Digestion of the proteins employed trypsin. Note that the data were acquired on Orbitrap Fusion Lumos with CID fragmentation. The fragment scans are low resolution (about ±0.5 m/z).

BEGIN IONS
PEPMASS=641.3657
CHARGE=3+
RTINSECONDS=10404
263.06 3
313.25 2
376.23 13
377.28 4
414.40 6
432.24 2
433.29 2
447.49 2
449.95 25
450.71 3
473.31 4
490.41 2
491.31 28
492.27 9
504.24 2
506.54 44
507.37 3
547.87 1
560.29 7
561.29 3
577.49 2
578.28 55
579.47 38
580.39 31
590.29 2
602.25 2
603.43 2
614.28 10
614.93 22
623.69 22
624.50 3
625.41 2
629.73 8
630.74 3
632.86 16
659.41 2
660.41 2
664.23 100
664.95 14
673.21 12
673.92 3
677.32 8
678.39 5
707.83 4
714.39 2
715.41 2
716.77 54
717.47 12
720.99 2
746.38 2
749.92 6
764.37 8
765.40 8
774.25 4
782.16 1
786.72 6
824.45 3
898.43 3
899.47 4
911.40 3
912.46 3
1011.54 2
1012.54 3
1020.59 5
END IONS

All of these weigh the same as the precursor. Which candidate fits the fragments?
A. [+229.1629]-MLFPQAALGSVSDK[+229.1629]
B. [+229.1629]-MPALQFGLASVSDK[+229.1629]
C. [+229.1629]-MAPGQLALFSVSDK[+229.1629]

Candidate C, [+229.1629]-MAPGQLALFSVSDK[+229.1629].

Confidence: confident, 99%
Labelled peaks: y1 at 376.23 | y1+i at 377.28 | b2 at 432.24 | b7^2 at 449.95 | y2-18 at 473.31 | y2 at 491.31 | y2+i at 492.27 | b8^2 at 506.54 | y3-18 at 560.29 | y3 at 578.28 | b10-18^2 at 614.28 | b10^2 at 623.69 | y4-18 at 659.41 | b11^2 at 673.21 | y4 at 677.32 | b5 at 714.39 | b12^2 at 716.77 | y5 at 764.37 | b7 at 898.43 | y6 at 911.40 | b8 at 1011.54